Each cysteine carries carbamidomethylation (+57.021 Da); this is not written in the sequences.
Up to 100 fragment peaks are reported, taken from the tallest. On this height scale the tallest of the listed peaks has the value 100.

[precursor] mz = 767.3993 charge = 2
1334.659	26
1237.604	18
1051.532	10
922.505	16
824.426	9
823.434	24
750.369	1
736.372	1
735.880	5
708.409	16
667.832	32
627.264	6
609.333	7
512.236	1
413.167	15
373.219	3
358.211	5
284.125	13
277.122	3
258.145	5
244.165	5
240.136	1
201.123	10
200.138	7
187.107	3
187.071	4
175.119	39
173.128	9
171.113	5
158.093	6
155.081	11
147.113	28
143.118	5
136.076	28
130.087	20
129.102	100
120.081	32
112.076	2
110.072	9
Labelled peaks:
immonium Y	136.076
int. GI-CO	143.118
int. PG	155.081
y1-NH3	158.093
int. GI	171.113
int. VT-CO	173.128
y1	175.119
int. GE	187.071
b2	200.138
int. VT	201.123
int. VTG-H2O	240.136
int. VTG	258.145
int. PGE	284.125
int. PGEE	413.167
int. PGEEV	512.236
y5	609.333
int. PGEEVD	627.264
y12^2+	667.832
y6	708.409
y7	823.434
y8	922.505
y9	1051.532
y11	1237.604
y12	1334.659
Sequences that fit:
1. AKPGEEVDVTGIYR 0.98
Formula: C67H108N18O23; Precursor error: +0.4 ppm; Matched intensity: 58%; Bond coverage: 8 of 13; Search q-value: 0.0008; Protein: DNA replication licensing factor MCM2 (LMXM_28_0850, E9AZQ1); Residues: 429-442; Taxon: Leishmania mexicana; Observed mass: 1532.784 Da; Order not shown by the fragments: A1-K2, G4-E5, T10-Y13

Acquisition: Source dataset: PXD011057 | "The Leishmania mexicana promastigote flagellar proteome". Sample source (organism): Leishmania mexicana MHOM/GT/2001/U1103. Calcium shock and shearing, sucrose gradient centrifugation, 1% octylglucoside soluble/insoluble split; SDS-PAGE lanes cut into eight gel slices, TCEP/iodoacetamide, PNGase F deglycosylation, trypsin digestion, C18 desalting; Ultimate 3000 RSLCnano coupled to Q Exactive Orbitrap. The peptides result from digestion with trypsin. The measurements were made on Q Exactive.